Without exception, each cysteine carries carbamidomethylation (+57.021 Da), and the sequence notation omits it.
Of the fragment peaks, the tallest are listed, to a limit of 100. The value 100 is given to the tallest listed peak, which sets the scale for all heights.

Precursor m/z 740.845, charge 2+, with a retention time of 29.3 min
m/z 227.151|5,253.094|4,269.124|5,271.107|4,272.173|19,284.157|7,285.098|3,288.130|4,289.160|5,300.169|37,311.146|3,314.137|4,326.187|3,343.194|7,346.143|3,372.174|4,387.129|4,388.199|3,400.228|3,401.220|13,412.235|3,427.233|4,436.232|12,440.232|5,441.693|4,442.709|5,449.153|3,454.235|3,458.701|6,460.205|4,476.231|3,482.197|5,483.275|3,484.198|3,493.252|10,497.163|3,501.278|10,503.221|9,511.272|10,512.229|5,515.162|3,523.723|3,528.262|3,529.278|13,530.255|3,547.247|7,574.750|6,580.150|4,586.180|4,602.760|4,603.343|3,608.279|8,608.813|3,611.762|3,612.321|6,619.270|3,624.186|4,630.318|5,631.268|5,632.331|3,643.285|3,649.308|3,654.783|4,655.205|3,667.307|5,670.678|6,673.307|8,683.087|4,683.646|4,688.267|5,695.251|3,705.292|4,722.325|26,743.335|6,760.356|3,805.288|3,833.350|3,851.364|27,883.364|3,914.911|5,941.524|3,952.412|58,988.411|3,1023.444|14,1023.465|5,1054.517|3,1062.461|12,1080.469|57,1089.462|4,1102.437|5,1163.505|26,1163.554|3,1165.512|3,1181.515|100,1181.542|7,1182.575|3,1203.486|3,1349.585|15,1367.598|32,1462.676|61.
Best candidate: IWTGATENDGFNR [almost certain]
Backbone bonds with an ion: 11 of 12
From protein: NAD-specific glutamate dehydrogenase GdhZ (gdhZ, A0A0H3C571)
Position in protein: 627-639
Species: Caulobacter vibrioides
Observed mass: 1479.675 Da
Specificity: one end was not made by the enzyme
Residues the ladder does not order: N12-R13
Identified fragments: a2 at 272.173; y2 at 289.160; b2 at 300.169; b3 at 401.220; y3 at 436.232; b4-H2O at 440.232; y4-NH3 at 476.231; y4 at 493.252; a5 at 501.278; y9-H2O++ at 503.221; b5-H2O at 511.272; y9++ at 512.229; b5 at 529.278; y5 at 608.279; b6-H2O at 612.321; b6 at 630.318; y6-NH3 at 705.292; y6 at 722.325; y7-H2O at 833.350; y7 at 851.364; y8 at 952.412; y9 at 1023.444; y10-H2O at 1062.461; y10 at 1080.469; y11-H2O at 1163.505; y11 at 1181.515; y12-H2O at 1349.585; y12 at 1367.598

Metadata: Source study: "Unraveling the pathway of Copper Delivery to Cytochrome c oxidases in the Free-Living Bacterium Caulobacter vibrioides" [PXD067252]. The material is from Caulobacter vibrioides NA1000. Cleavage enzyme: trypsin. The peptides were measured on timsTOF Pro.